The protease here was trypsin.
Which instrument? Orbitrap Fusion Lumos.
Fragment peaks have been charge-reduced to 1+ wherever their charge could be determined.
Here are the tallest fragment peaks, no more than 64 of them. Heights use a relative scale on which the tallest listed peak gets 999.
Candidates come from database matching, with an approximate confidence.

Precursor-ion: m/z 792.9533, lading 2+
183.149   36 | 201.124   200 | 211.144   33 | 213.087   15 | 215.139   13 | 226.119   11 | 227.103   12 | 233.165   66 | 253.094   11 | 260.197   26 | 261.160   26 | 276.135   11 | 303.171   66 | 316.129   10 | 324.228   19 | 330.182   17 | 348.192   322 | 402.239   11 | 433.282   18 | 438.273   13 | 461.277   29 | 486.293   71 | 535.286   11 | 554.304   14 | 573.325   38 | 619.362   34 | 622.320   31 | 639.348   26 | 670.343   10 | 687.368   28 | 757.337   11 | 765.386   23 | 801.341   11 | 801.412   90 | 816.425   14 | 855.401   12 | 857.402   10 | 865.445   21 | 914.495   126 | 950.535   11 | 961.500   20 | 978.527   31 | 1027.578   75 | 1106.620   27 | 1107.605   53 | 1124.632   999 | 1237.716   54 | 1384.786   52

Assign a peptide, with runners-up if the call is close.
SIFLPLLNNSPEIK
Probability: 99%
Next best: n/a

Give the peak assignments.
ion	m/z
y2	260.197
y4	486.293
y5	573.325
y6	687.368
y7	801.412
y8	914.495
y9	1027.578
y10	1124.632
y11	1237.716
y11++	619.362
y12	1384.786
b2	201.124
b3	348.192
b4	461.277
y6-NH3	670.343
y10-H2O	1106.620
y10-NH3	1107.605
y10-NH3++	554.304
b3-H2O	330.182
a4	433.282
internal-LP-CO	183.149
internal-LP	211.144
internal-PE	227.103
internal-IF-CO	233.165
internal-IF	261.160
internal-LPL	324.228
internal-PLLN	438.273
internal-PLLNNS	639.348

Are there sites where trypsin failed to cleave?
No site was missed.

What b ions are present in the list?
b2, b3 and b4.

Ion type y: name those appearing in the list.
y2, y4, y5, y6, y7, y8, y9, y10, y11 and y12.

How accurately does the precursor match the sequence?
The calculated m/z is 792.9534, so the error is -0.2 ppm.